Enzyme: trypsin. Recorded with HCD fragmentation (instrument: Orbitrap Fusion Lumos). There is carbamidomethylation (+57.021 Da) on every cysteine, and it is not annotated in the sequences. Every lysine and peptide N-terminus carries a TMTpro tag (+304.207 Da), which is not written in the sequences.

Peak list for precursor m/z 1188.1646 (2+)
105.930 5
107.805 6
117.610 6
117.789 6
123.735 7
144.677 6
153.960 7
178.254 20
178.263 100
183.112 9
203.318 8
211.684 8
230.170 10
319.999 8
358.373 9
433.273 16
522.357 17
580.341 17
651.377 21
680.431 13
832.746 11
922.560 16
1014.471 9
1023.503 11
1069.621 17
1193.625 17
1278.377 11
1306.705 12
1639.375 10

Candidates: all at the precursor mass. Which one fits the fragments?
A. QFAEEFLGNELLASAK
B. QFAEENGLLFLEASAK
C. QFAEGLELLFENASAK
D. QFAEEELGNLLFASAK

Best fit: B

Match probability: 99%
Fragment assignments:
- 433.273: b1
- 522.357: y2
- 580.341: b2
- 651.377: b3
- 680.431: y4
- 922.560: y6
- 1023.503: b6
- 1069.621: y7
- 1193.625: b8
- 1306.705: b9